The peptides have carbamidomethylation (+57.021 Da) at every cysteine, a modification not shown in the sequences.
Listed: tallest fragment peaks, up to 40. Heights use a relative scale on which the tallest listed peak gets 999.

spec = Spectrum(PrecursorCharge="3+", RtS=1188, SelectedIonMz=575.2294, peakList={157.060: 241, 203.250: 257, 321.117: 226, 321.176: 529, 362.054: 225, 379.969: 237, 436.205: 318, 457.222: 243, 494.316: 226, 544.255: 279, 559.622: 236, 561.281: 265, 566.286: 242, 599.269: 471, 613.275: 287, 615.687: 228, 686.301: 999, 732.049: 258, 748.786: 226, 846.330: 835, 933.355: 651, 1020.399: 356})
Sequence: KCPASCSSCSYDSSK 99%
Modifications: only the fixed ones
Formula: C66H106N20O28S3
Mass error: +0.9 ppm
Share of listed intensity explained: 60%
Bonds covered: 9 of 14
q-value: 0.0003
Protein match: EGF-like domain-containing protein (EHI_006980, A0A8U0WPN4)
Measured neutral mass: 1722.666 Da
Residues whose order the peaks leave open: K1-A4, S13-K15
What each peak is: {"321.176": "y3", "436.205": "y4", "457.222": "b4", "544.255": "b5", "599.269": "y5", "686.301": "y6", "846.330": "y7", "933.355": "y8", "1020.399": "y9"}

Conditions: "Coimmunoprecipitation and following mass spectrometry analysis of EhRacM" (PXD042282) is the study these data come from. The biological material was derived from Entamoeba histolytica HM-1:IMSS. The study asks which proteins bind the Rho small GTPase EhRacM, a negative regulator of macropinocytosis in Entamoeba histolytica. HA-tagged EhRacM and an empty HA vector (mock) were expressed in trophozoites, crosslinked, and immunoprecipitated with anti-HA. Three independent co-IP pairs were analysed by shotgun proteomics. Sample conditions: strain: HM-1:IMSS; material: trophozoites; genotype: HA-EhRacM overexpression; treatment: DSP crosslinking; medium: BIS medium; extract: anti-HA co-immunoprecipitation eluate. The protein sample was treated with trypsin for digestion. Spectrometer: Orbitrap Fusion Lumos.